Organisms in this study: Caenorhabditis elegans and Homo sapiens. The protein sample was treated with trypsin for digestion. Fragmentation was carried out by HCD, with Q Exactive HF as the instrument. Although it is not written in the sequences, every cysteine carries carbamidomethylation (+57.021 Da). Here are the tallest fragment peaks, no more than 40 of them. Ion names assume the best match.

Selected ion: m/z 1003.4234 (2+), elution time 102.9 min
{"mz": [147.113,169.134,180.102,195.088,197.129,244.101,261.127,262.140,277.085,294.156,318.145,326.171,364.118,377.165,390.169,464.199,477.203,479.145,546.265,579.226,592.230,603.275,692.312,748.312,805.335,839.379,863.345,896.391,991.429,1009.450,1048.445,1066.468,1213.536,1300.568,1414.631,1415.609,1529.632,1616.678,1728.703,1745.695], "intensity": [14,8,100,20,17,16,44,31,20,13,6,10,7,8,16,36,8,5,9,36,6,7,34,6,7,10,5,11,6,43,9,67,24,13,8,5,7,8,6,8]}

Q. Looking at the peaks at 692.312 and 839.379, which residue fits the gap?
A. The match is phenylalanine (F): gap 147.067, residue mass 147.068.

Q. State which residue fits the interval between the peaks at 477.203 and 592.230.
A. The interval measures 115.027 and matches aspartate (D), residue mass 115.027.

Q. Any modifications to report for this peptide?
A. Yes, the peptide has oxidation on M2 and oxidation on P10.

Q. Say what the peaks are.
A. 147.113 is y1 | 197.129 is b2-CH4SO | 261.127 is b2 | 262.140 is y2 | 277.085 is internal M[+15.9949]E | 318.145 is internal FGP[+15.9949] | 326.171 is b3-CH4SO | 364.118 is internal M[+15.9949]ES | 377.165 is y3 | 390.169 is b3 | 464.199 is y4 | 477.203 is b4 | 479.145 is internal M[+15.9949]ESD | 579.226 is y5 | 592.230 is b5 | 692.312 is y6 | 839.379 is y7 | 896.391 is y8 | 991.429 is y9-H2O | 1009.450 is y9 | 1048.445 is y10-H2O | 1066.468 is y10 | 1213.536 is y11 | 1300.568 is y12 | 1414.631 is y13 | 1529.632 is y14 | 1616.678 is y15 | 1728.703 is y16-NH3 | 1745.695 is y16

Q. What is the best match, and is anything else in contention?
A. LM[+15.9949]ESDNSFGP[+15.9949]GFLDSDDK
Confidence: 90%
Next best: none

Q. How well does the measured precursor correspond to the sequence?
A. Error in ppm: +3.2 (calculated m/z 1003.4202).